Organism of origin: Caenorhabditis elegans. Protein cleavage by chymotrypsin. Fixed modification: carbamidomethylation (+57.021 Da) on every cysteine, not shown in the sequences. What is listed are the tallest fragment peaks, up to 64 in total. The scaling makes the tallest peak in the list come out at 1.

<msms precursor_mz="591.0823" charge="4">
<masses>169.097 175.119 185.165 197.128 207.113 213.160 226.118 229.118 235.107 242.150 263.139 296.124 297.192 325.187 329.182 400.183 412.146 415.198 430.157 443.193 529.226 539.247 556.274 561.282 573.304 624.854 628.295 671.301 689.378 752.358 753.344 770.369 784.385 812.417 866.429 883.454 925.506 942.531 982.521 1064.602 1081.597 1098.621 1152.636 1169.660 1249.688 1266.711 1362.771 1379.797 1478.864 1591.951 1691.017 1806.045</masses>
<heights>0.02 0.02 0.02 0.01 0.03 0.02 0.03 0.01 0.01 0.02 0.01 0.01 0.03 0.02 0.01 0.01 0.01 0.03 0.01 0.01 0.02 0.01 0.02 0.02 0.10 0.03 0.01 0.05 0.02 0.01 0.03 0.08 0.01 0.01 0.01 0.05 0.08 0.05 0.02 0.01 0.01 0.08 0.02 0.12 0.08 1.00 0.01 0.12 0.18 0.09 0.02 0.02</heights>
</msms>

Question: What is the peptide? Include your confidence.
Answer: AAVENADVIVIPAGVPRKPGMTR
ID confidence: firm

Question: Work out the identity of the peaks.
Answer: {"internal PA": 169.10, "y1+": 175.12, "internal VI-CO": 185.17, "internal VP": 197.13, "internal VI": 213.16, "internal PAG": 226.12, "internal VE": 229.12, "b3+": 242.15, "internal PAGV": 325.19, "internal NADV": 400.18, "internal ENAD": 430.16, "b6-NH3+": 539.25, "b6+": 556.27, "y5+": 561.28, "y12-H2O++": 624.85, "b7+": 671.30, "y6+": 689.38, "b8-H2O+": 752.36, "b8-NH3+": 753.34, "b8+": 770.37, "b9-NH3+": 866.43, "b9+": 883.45, "y8-NH3+": 925.51, "y8+": 942.53, "b10+": 982.52, "y10-NH3+": 1081.60, "y10+": 1098.62, "y11-NH3+": 1152.64, "y11+": 1169.66, "y12-NH3+": 1249.69, "y12+": 1266.71, "y13-NH3+": 1362.77, "y13+": 1379.80, "y14+": 1478.86, "y15+": 1591.95, "y16+": 1691.02, "y17+": 1806.05}

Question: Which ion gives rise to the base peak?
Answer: The ion y12+ gives the peak at m/z 1266.711; it corresponds to the last 12 residues (PAGVPRKPGMTR), charge 1+.

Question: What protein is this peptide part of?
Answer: Malate dehydrogenase, mitochondrial (mdh-2, O02640), residues 92 to 114.